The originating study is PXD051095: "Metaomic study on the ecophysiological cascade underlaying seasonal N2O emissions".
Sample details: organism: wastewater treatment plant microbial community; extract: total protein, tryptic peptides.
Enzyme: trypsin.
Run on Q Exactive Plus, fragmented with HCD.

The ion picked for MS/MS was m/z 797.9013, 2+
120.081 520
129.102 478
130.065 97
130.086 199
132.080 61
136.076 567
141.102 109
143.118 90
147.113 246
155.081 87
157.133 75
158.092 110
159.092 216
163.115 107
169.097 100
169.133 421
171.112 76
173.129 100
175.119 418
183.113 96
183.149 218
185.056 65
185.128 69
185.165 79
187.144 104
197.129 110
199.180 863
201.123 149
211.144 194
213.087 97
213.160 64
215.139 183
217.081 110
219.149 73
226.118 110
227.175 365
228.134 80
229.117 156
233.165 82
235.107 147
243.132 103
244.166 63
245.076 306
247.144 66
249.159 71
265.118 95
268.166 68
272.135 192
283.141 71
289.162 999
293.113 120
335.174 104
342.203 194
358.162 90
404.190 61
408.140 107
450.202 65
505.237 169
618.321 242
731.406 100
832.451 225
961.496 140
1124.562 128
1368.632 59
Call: LLDEYETLLTDNR
How sure: secure, 99%
Could also be: none
Molecular formula: C69H111N17O26
Calculated mass: 1593.7886 Da
Share of listed intensity explained: 56%
Labelled peaks: immonium Y = 136.076 | y_1-NH3 = 158.092 | y_1 = 175.119 | int. TL-CO = 187.144 | int. TL-H2O = 197.129 | a_2 = 199.180 | int. LD-CO = 201.123 | int. TL = 215.139 | int. TD = 217.081 | b_2 = 227.175 | int. LD = 229.117 | int. DE = 245.076 | int. EY-CO = 265.118 | y_2-NH3 = 272.135 | y_2 = 289.162 | int. EY = 293.113 | b_3 = 342.203 | int. LDE = 358.162 | y_3 = 404.190 | int. DEY = 408.140 | y_4 = 505.237 | y_5 = 618.321 | y_6 = 731.406 | y_7 = 832.451 | y_8 = 961.496 | y_9 = 1124.562 | y_11 = 1368.632